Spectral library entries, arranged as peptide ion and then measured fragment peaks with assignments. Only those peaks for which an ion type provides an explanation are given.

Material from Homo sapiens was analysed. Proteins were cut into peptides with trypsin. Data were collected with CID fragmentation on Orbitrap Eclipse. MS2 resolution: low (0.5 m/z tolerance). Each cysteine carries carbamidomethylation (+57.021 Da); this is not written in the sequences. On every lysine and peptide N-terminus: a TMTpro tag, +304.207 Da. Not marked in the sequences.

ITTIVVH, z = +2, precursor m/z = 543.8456
156.1 (8) y1
255.1 (13) y2
354.2 (4) y3
418.3 (3) b1
519.5 (2) b2
534.9 (21) parent-H2O++
602.4 (3) b3-H2O
620.5 (7) b3
715.5 (3) b4-H2O
733.5 (28) b4
734.5 (5) b4 isotope
832.6 (63) b5
833.6 (12) b5 isotope
931.6 (100) b6
932.7 (22) b6 isotope
Confidence in the match: 99%

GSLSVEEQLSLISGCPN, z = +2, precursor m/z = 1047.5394
390.2 (6) y3
447.2 (4) y4
534.2 (45) y5
535.2 (11) y5 isotope
562.4 (4) b3
647.3 (34) y6
648.4 (18) y6 isotope
649.4 (6) b4
748.5 (13) b5
749.5 (4) b5 isotope
760.4 (9) y7
761.4 (5) y7 isotope
847.4 (20) y8
848.4 (11) y8 isotope
877.5 (7) b6
960.5 (6) y9
961.5 (5) y9 isotope
1006.6 (6) b7
1134.5 (6) b8
1135.6 (6) b8 isotope
1217.5 (6) y11
1218.6 (4) y11 isotope
1247.7 (26) b9
1248.7 (17) b9 isotope
1334.7 (11) b10
1335.7 (10) b10 isotope
1346.6 (7) y12
1347.7 (7) y12 isotope
1429.8 (7) b11-H2O
1430.8 (8) b11-NH3
1445.9 (9) y13
1447.8 (34) b11
1448.8 (28) b11 isotope
1532.7 (4) y14
1533.7 (4) y14 isotope
1560.9 (82) b12
1561.9 (100) b12 isotope
1647.9 (13) b13
1648.9 (15) b13 isotope
1704.9 (6) b14
1865.0 (32) b15
Confidence in the match: 99%

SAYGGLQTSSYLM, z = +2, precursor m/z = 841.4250
463.2 (3) b2
626.3 (5) b3
701.4 (100) y6
853.4 (5) b6
981.4 (8) b7
1056.5 (4) y10
1082.5 (6) b8
1169.5 (7) b9
1256.5 (5) b10
1419.5 (9) b11
1420.6 (4) b11 isotope
Confidence in the match: 99%